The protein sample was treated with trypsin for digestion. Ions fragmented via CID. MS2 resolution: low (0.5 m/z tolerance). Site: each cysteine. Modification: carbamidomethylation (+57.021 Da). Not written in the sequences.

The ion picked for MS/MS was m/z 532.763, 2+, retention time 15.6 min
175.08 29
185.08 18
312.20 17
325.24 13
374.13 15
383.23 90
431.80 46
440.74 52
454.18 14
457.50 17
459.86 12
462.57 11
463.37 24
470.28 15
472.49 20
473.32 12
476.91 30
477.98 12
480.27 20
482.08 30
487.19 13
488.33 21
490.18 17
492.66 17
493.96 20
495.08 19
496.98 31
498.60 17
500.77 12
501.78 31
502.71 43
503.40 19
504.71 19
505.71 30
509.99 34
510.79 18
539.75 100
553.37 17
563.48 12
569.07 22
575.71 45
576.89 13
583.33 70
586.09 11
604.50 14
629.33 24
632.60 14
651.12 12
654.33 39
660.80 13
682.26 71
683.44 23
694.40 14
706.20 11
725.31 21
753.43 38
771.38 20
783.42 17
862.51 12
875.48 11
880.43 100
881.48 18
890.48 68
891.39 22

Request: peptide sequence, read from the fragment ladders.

The precursor at m/z 532.763 with charge 2+ has a neutral mass of 1063.511 Da.

y ladder (C-terminus first), start = water + proton (19.018):
y1 175.08: +156.06 = R
y2 312.20: +137.12 = H
y3 383.23: +71.03 = A
y5 583.33: +200.10 = tentatively A + E, or L/I + S, or T + V, order unknown
y7 783.42: +200.09 = tentatively A + E, or L/I + S, or T + V, order unknown
y8 880.43: +97.01 = P
Subtract the last y ion from the whole peptide (MH+): 184.09 = tentatively A + L/I, or P + S, order unknown

The b ladder begins at 1.007 (a proton) and is read from the N-terminus:
b? 185.08: +184.07 = tentatively A + L/I, or P + S, order unknown
b? 482.08: +297.00 = tentatively C(+57.02) + H, order unknown
b? 553.37: +71.29 = A
b? 682.26: +128.89 = E
b? 753.43: +71.17 = A
b? 890.48: +137.05 = H
Last b -> MH+ - H2O (whole peptide): 156.03 = R

Combined: [184.07 Da]P[200.09 Da]AEAHR. These steps give only the mass of each gap.

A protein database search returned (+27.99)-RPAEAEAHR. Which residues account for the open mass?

184.07: (+27.99)-R, 184.096 by calculation
200.09: AE, 200.080 by calculation
Whole peptide: calculated 1063.516 Da, measured 1063.511.

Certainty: strong, 85%
Fragment ions: y1 = 175.08, b1 = 185.08, y2 = 312.20, a3 = 325.24, y3 = 383.23, y8^2 = 440.74, b4 = 482.08, b5 = 553.37, y5 = 583.33, b6 = 682.26, b6 isotope = 683.44, b7 = 753.43, y7 = 783.42, y8 = 880.43, y8 isotope = 881.48, b8 = 890.48, b8 isotope = 891.39